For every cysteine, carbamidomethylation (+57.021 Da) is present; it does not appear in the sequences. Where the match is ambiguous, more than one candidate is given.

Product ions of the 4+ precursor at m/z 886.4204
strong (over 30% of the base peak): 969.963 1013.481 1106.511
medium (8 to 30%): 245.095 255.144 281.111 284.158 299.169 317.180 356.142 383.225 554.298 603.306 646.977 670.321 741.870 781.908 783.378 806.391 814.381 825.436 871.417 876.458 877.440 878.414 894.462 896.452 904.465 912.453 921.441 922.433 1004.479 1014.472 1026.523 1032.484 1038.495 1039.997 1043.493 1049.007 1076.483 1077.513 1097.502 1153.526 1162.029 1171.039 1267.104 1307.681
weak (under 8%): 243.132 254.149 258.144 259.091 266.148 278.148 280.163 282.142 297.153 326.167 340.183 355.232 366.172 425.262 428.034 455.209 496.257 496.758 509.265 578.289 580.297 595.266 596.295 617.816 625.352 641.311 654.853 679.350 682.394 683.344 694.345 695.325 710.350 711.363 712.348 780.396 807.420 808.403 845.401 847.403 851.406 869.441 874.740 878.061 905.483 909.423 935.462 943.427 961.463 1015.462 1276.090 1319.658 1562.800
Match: SKTPPSNLS(ph)PIEDASPTEELRQAAEMEELHR (firm)
Modifications: phosphorylation on S9; Molecular formula: C145H237N42O57PS; Precursor mass error: +3.6 ppm; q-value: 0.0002; Observed mass: 3541.652 Da
Peak identities:
425.262 y3
554.298 y4
683.344 y5
814.381 y6
943.427 y7
1014.472 y8
741.870 y12²⁺
806.391 y13²⁺
921.441 y15²⁺
969.963 y16²⁺
646.977 y16³⁺
1013.481 y17²⁺
1049.007 y18²⁺
1106.511 y19²⁺
1171.039 y20²⁺
1276.090 y22²⁺
317.180 b3
712.348 b7
825.436 b8
912.453 y15-H2O²⁺
961.463 y16-NH3²⁺
1004.479 y17-H2O²⁺
1039.997 y18-H2O²⁺
1097.502 y19-H2O²⁺
1162.029 y20-H2O²⁺
1267.104 y22-H2O²⁺
299.169 b3-H2O
580.297 b6-H2O
694.345 b7-H2O
695.325 b7-NH3
807.420 b8-H2O
808.403 b8-NH3
894.462 b9-H3PO4
496.257 b10-H3PO4²⁺
710.350 b14-H3PO4²⁺
1038.495 b20-H3PO4²⁺
243.132 int. IE
259.091 int. EE
282.142 int. PPS
340.183 int. PIE
455.209 int. PIED
509.265 int. PPSNL
496.758 b10-H3PO4²⁺ iso1

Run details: Organisms in this study: Macaca mulatta and Rattus norvegicus. The sample: material: dorsolateral prefrontal cortex; time: 7 years of age; age group: young; extract: heat-stable fraction, TiO2 phosphopeptide enrichment. The digesting enzyme was trypsin. MS used: Q Exactive.